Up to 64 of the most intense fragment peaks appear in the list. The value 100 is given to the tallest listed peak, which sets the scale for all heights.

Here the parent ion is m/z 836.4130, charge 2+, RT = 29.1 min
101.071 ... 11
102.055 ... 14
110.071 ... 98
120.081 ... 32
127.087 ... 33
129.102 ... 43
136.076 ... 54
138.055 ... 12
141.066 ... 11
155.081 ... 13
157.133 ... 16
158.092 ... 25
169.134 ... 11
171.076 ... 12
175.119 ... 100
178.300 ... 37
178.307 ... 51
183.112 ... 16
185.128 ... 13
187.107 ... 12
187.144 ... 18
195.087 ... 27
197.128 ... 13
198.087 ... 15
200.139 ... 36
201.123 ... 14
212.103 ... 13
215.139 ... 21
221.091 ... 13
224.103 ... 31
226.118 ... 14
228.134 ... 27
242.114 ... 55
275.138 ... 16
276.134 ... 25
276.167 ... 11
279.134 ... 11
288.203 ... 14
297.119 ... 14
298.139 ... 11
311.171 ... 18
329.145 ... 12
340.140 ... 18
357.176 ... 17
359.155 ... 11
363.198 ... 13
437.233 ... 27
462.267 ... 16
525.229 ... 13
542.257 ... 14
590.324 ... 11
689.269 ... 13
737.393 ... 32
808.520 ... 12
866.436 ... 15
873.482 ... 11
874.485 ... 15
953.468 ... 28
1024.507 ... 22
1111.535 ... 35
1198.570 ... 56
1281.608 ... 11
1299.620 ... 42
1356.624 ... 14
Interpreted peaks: {"175.119": "y_1+ +R", "363.198": "y_3+ +TS", "462.267": "y_4+ +V", "590.324": "y_5+ +Q", "737.393": "y_6+ +F", "866.436": "y_7+ +E", "953.468": "y_8+ +S", "1024.507": "y_9+ +A", "1111.535": "y_10+ +S", "1198.570": "y_11+ +S", "1299.620": "y_12+ +T", "158.092": "y_1-NH3+", "1281.608": "y_12-H2O+", "141.066": "b_2-H2O+", "242.114": "b_3-H2O+", "101.071": "imm. Q", "102.055": "imm. E", "120.081": "imm. F"}
Suggested sequence: ASTLTSSASEFQVTSR
Posterior probability: 98%
Chemical formula: C69H114N20O28
Error: +0.2 ppm
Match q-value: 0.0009
Protein: V-SNARE coiled-coil homology domain-containing protein (O3P69_007744, A0AAW0UXC9)
Position in protein: 78-93
Observed mass: 1670.811 Da
Order not fixed by the main ion series: A1-L4, T14-S15

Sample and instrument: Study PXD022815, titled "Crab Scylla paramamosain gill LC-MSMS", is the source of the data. The sample was sourced from Scylla paramamosain. Cleavage enzyme: trypsin. Peptides were fragmented with HCD and the spectra were recorded on Orbitrap Fusion Lumos.